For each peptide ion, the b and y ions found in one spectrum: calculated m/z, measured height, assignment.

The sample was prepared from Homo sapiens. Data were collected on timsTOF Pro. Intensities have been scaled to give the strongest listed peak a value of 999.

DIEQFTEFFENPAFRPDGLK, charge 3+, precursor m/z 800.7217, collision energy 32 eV
x:1537.780; height:147; ion:y13
x:1390.711; height:161; ion:y12
x:1157.515; height:978; ion:b9
x:1086.523; height:782; ion:y18++
x:1022.002; height:552; ion:y17++
x:1010.447; height:307; ion:b8
x:1000.557; height:482; ion:y9
x:957.973; height:566; ion:y16++
x:884.439; height:510; ion:y15++
x:833.915; height:335; ion:y14++
x:832.468; height:538; ion:y7
x:769.394; height:818; ion:y13++
x:734.336; height:363; ion:b6
x:695.859; height:608; ion:y12++
x:633.288; height:314; ion:b5
x:622.325; height:482; ion:y11++
x:557.804; height:999; ion:y10++
x:500.782; height:810; ion:y9++
x:486.219; height:915; ion:b4
x:358.161; height:454; ion:b3
x:229.118; height:768; ion:b2

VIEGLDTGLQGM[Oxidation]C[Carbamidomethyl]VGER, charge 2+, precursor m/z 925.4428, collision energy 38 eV
x:1546.724; height:238; ion:b15
x:1489.703; height:494; ion:b14
x:1338.578; height:346; ion:y12
x:1230.604; height:329; ion:b12
x:1223.551; height:142; ion:y11
x:1122.503; height:358; ion:y10
x:1065.482; height:284; ion:y9
x:1026.547; height:114; ion:b10
x:952.398; height:681; ion:y8
x:898.488; height:477; ion:b9
x:824.339; height:562; ion:y7
x:785.404; height:534; ion:b8
x:767.317; height:431; ion:y6
x:728.383; height:738; ion:b7
x:627.335; height:687; ion:b6
x:620.282; height:477; ion:y5
x:512.308; height:999; ion:b5
x:460.251; height:624; ion:y4
x:399.224; height:863; ion:b4
x:361.183; height:369; ion:y3
x:342.202; height:380; ion:b3
x:304.162; height:414; ion:y2

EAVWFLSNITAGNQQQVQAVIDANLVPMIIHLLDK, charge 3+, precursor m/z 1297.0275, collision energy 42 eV
x:1403.695; height:80; ion:b13
x:1300.715; height:912; ion:y23++
x:1161.594; height:467; ion:b10
x:1079.628; height:547; ion:y9
x:1060.546; height:321; ion:b9
x:947.462; height:131; ion:b8
x:902.524; height:678; ion:y16++
x:852.990; height:445; ion:y15++
x:746.387; height:707; ion:b6
x:738.934; height:897; ion:y13++
x:646.394; height:999; ion:y11++
x:633.303; height:787; ion:b5
x:589.852; height:372; ion:y10++

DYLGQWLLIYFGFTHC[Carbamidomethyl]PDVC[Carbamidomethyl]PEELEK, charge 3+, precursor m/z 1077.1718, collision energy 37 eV
x:1114.020; height:385; ion:b18++
x:1102.593; height:252; ion:b9
x:1064.461; height:543; ion:y17++
x:989.509; height:590; ion:b8
x:577.262; height:999; ion:b5
x:449.203; height:598; ion:b4